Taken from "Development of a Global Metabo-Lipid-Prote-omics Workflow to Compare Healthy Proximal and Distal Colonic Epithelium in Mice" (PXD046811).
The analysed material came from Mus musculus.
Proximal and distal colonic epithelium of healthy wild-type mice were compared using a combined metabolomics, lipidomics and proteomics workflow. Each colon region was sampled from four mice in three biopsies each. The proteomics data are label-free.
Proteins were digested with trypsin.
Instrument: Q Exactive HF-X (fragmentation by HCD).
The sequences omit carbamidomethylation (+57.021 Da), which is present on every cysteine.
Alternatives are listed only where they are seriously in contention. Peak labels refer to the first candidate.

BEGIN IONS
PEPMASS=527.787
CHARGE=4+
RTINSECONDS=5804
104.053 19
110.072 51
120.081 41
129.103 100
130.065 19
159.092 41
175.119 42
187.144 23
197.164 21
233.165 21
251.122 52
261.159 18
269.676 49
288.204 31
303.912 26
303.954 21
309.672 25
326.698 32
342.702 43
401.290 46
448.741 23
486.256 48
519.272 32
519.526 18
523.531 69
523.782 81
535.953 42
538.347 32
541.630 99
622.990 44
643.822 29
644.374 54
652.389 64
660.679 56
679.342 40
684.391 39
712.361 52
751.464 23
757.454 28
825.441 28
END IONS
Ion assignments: 175.119 -> y1 | 288.204 -> y2 | 401.290 -> y3 | 538.347 -> y4 | 269.676 -> y4^2+ | 652.389 -> y5 | 326.698 -> y5^2+ | 751.464 -> y6 | 541.630 -> y13^3+ | 622.990 -> y15^3+ | 660.679 -> y16^3+ | 486.256 -> b4 | 643.822 -> b10^2+ | 679.342 -> b11^2+ | 825.441 -> b7-NH3 | 523.531 -> p-NH3^4+ | 110.072 -> imm H | 159.092 -> imm W | 523.782 -> p-NH3^4+ iso1
Likeliest peptide: KLEDLRSEWEAVNHLLR
How sure: 0.99
Modified residues: none; Chemical formula: C93H150N28O28; Calculated monoisotopic mass: 2107.1174 Da; Share of listed intensity explained: 56%; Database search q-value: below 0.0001; Taxon: Mus musculus; Neutral mass: 2107.119 Da; Residues whose order the peaks leave open: E3-D4, L5-E10